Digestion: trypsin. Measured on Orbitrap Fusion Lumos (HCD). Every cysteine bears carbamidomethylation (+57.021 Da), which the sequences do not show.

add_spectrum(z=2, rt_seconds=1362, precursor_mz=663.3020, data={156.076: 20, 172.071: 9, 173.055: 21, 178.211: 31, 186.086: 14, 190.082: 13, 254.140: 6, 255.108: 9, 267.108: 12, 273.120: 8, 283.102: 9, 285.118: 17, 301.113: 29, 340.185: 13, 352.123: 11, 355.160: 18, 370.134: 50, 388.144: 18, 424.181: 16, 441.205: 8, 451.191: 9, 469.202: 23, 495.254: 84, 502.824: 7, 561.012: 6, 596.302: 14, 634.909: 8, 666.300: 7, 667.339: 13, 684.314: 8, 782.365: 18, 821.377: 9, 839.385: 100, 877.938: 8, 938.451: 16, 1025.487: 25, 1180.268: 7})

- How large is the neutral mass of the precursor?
  1324.589 Da, i.e. (m/z − 1.00728) × 2.

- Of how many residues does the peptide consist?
  A total of 13 residues.

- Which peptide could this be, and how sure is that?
  DGQSVGDATPIEH, almost certain

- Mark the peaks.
  - 839.385: y8
- 495.254: y4
- 370.134: b4-H2O
- 301.113: b3
- 1025.487: y10
- 469.202: b5-H2O
- 173.055: b2
- 156.076: y1
- 782.365: y7
- 388.144: b4
- 285.118: y2
- 938.451: y9
- 186.086: int(GQ)
- 596.302: y5
- 667.339: y6
- 340.185: int(PIE)
- 267.108: y2-H2O
- 821.377: y8-H2O
- 283.102: b3-H2O
- 273.120: a3

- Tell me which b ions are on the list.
  b2, b3 and b4.

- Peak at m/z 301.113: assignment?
  m/z 301.113, ion b3, the first 3 residues (DGQ), charge 1+.

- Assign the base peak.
  The m/z 839.385 peak is y8, meaning the last 8 residues (GDATPIEH), charge 1+.